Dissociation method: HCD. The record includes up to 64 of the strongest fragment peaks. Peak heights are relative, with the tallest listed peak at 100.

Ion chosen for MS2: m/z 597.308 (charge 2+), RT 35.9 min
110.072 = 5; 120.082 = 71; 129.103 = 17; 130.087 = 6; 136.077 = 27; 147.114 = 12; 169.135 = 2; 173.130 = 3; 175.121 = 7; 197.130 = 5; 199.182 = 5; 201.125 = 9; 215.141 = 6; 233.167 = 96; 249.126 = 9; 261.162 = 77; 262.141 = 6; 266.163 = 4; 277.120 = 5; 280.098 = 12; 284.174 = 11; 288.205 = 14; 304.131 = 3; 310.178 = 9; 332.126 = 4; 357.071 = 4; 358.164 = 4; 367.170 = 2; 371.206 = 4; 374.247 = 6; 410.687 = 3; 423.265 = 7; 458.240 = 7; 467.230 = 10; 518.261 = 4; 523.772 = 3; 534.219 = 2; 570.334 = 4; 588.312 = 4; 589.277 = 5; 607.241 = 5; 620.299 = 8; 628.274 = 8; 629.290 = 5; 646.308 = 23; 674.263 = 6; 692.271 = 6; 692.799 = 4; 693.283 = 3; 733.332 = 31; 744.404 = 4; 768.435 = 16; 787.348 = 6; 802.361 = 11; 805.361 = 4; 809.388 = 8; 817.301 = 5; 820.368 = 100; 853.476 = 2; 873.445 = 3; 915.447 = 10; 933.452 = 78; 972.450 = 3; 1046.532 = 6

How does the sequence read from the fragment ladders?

The precursor at m/z 597.308 with charge 2+ has a neutral mass of 1192.601 Da.

y series (read from the C-terminus; start 19.018, water plus a proton):
y1 147.114: +128.096 = K
y2 284.174: +137.060 = H
y3 371.206: +87.032 = S
y4 458.240: +87.034 = S
y5 589.277: +131.037 = M
y6 646.308: +57.031 = G
y7 733.332: +87.024 = S
y8 820.368: +87.036 = S
y9 933.452: +113.084 = L/I
y10 1046.532: +113.080 = L/I
Subtracting the last y ion from MH+: 147.08 = F

Take a proton (1.007) as the start and read the b series from the N-terminus:
b2 261.162: +260.155 = tentatively F + L/I, order unknown
b3 374.247: +113.085 = L/I

Match: FLISSGMSSHK, calculated mass 1192.591 Da. The masses do not tell L from I, so that choice is not read from the ladders.

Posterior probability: 99%
Fragment annotation: 147.114 [y(1) +K], 284.174 [y(2) +H], 371.206 [y(3) +S], 458.240 [y(4) +S], 589.277 [y(5) +M], 646.308 [y(6) +G], 733.332 [y(7) +S], 367.170 [y(7)²⁺], 820.368 [y(8) +S], 410.687 [y(8)²⁺], 933.452 [y(9) +I], 467.230 [y(9)²⁺], 1046.532 [y(10) +L], 523.772 [y(10)²⁺], 261.162 [b(2) +FL], 374.247 [b(3) +I], 129.103 [y(1)-H2O], 130.087 [y(1)-NH3], 266.163 [y(2)-H2O], 358.164 [y(7)-H2O²⁺], 802.361 [y(8)-H2O], 915.447 [y(9)-H2O], 233.167 [a(2)], 173.130 [IS-CO internal], 201.125 [IS internal], 110.072 [imm H], 120.082 [imm F]